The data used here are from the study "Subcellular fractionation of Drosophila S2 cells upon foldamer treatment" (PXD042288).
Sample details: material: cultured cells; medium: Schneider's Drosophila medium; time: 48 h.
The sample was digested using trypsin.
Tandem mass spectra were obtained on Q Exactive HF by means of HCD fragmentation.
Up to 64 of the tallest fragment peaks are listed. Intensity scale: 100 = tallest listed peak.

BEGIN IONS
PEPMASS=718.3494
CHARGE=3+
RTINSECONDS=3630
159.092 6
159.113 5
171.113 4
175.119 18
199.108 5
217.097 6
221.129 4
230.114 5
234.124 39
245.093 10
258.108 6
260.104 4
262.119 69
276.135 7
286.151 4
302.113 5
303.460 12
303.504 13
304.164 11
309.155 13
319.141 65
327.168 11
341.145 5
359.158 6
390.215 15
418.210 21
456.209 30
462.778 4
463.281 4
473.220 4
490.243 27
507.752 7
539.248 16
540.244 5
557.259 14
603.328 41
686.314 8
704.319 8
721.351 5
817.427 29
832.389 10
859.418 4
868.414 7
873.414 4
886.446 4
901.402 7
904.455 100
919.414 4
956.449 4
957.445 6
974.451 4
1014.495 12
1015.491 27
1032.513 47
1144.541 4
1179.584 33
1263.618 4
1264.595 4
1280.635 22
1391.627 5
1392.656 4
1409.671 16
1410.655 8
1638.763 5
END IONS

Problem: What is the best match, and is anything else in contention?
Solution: NFGVPTQETFQSVDLWER
Certainty: firm, 99%
Other contenders: none

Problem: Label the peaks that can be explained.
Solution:
| m/z | ion |
|---|---|
| 904.455 | y7+ |
| 262.119 | b2+ |
| 319.141 | b3+ |
| 1032.513 | y8+ |
| 603.328 | y4+ |
| 234.124 | a2+ |
| 1179.584 | y9+ |
| 456.209 | internal PTQE |
| 817.427 | y6+ |
| 490.243 | y3+ |
| 1015.491 | y8-NH3+ |
| 1280.635 | y10+ |
| 418.210 | b4+ |
| 175.119 | y1+ |
| 1409.671 | y11+ |
| 390.215 | a4+ |
| 557.259 | internal PTQET |
| 309.155 | internal PTQ-H2O |
| 1014.495 | y8-H2O+ |
| 327.168 | internal PTQ |
| 304.164 | y2+ |
| 245.093 | b2-NH3+ |
| 868.414 | y14++ |
| 507.752 | y8-H2O++ |
| 276.135 | internal FQ |
| 258.108 | internal QE |
| 159.092 | immonium W |
| 359.158 | internal TQE |
| 230.114 | internal TQ |
| 302.113 | b3-NH3+ |
| 199.108 | internal PT |
| 341.145 | internal TQE-H2O |
| 873.414 | b8+ |
| 956.449 | b9-H2O+ |
| 859.418 | y14-H2O++ |
| 1392.656 | y11-NH3+ |
| 286.151 | y2-H2O+ |
| 171.113 | internal PT-CO |
| 473.220 | y3-NH3+ |
| 886.446 | y7-H2O+ |

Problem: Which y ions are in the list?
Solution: y1, y2, y3, y4, y6, y7, y8, y9, y10, y11 and y14.

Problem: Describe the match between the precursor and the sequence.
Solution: m/z calculated: 718.3481. Resulting error: +1.8 ppm.